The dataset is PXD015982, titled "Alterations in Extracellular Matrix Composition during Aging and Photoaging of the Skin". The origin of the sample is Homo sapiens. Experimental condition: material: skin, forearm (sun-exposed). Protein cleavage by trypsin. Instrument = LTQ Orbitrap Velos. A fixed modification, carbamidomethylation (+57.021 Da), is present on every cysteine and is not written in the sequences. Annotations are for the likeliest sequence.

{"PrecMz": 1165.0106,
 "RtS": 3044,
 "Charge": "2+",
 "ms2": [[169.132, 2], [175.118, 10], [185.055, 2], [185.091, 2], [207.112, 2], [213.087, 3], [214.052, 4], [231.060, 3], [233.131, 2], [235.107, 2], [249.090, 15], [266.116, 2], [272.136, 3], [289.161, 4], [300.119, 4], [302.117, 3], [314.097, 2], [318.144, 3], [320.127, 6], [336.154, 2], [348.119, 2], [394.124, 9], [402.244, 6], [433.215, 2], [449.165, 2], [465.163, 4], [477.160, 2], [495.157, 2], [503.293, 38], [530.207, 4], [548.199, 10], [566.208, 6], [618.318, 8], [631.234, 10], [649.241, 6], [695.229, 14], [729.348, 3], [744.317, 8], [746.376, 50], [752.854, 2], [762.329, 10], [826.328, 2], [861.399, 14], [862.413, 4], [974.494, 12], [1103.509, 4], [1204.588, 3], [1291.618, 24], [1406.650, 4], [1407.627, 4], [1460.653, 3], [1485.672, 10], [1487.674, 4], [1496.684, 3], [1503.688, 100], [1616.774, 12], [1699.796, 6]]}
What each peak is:
- 175.118: y1 +R
- 289.161: y2 +N
- 402.244: y3 +I
- 503.293: y4 +T
- 618.318: y5 +D
- 746.376: y6 +Q
- 861.399: y7 +D
- 974.494: y8 +I
- 1204.588: y10 +TE
- 1291.618: y11 +S
- 1406.650: y12 +D
- 1503.688: y13 +P
- 1616.774: y14 +L
- 231.060: b2 +N(deam)D
- 394.124: b3 +Y
- 465.163: b4 +A
- 566.208: b5 +T
- 826.328: b7 +M(ox)L
- 272.136: y2-NH3
- 729.348: y6-NH3
- 1485.672: y13-H2O
- 548.199: b5-H2O
- 649.241: b6-CH4SO
- 695.229: b6-H2O
- 762.329: b7-CH4SO
- 185.091: internal-PD-CO
- 207.112: internal-YA-CO
- 213.087: internal-PD
- 235.107: internal-YA
- 249.090: internal-TM(ox)
- 300.119: internal-PDS
- 302.117: internal-ATM(ox)-H2O
- 318.144: internal-YAT-H2O
- 320.127: internal-ATM(ox)
- 336.154: internal-YAT
- 530.207: internal-PDSTE
Plausible peptides: {"N(deam)DYATM(ox)LPDSTEIDQDTINR": "99%"}
Chemical formula: C95H149N25O41S
Calculated monoisotopic mass: 2328.0064 Da
Precursor error: +0.1 ppm
Explained intensity: 85%
Cleavages seen: 17 of 19
Protein: Collagen alpha-2(VI) chain (COL6A2, P12110)
Taxon: Homo sapiens
Residues whose order the peaks leave open: N1-D2, T11-E12